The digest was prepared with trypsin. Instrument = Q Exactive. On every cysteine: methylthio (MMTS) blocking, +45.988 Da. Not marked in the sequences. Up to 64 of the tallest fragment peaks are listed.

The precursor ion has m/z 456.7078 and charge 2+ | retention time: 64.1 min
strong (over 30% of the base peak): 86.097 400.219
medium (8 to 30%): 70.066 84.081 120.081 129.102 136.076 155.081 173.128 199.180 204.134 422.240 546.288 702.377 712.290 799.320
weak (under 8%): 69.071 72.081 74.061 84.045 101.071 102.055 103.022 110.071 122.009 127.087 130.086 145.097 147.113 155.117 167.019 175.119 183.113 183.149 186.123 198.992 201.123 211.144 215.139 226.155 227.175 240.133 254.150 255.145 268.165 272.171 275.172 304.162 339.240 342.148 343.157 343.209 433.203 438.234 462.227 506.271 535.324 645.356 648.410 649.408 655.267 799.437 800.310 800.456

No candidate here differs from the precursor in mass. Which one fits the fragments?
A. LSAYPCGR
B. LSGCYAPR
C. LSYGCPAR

Candidate B. Matched b and y ions stand at 4 for A, 8 for B and 5 for C.

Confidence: 0.99
Ions assigned:
m/z 70.066: P immonium
m/z 86.097: L/I immonium
m/z 136.076: Y immonium
m/z 173.128: a2
m/z 175.119: y1
m/z 183.113: b2-H2O
m/z 201.123: b2
m/z 240.133: b3-H2O
m/z 255.145: y2-NH3
m/z 272.171: y2
m/z 343.209: y3
m/z 506.271: y4
m/z 655.267: y5
m/z 712.290: y6
m/z 799.320: y7